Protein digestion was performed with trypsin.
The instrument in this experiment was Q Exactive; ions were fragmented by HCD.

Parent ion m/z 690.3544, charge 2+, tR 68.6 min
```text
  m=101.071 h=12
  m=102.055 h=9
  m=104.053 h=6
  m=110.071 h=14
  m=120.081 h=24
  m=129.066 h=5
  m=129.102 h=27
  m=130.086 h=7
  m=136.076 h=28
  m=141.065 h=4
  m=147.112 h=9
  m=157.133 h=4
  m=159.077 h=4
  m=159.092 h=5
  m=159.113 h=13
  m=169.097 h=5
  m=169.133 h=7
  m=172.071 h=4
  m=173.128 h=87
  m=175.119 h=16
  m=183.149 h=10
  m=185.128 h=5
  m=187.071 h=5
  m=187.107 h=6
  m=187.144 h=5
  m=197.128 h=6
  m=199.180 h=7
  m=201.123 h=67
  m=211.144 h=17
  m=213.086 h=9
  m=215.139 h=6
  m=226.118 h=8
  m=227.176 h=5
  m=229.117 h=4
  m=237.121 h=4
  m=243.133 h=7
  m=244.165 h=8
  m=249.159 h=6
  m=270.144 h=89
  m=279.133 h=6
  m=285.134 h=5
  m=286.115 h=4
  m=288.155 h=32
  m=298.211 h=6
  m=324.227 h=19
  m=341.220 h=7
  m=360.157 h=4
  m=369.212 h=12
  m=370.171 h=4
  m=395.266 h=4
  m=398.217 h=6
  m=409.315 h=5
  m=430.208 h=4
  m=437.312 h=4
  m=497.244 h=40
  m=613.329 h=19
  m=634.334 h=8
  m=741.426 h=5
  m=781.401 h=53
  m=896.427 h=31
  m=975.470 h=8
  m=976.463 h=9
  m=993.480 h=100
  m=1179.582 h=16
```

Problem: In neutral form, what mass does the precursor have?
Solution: 1378.694 Da, which is the difference m/z − 1.00728 multiplied by 2.

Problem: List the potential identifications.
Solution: TVSVPN(deam)FSQIMR - almost certain, 99%

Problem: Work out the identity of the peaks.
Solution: Imm-Q 101.071 | Imm-M 104.053 | Imm-F 120.081 | internal VS-28 159.113 | internal VS-18 169.097 | internal VP-28 169.133 | a2 173.128 | y1 175.119 | internal VS 187.107 | internal VP 197.128 | b2 201.123 | internal PN(deam) 213.086 | b3-18 270.144 | b3 288.155 | internal PN(deam)F 360.157 | b4-18 369.212 | y8^2 497.244 | y5 634.334 | y6 781.401 | y7 896.427 | y8-18 975.470 | y8-17 976.463 | y8 993.480 | y10 1179.582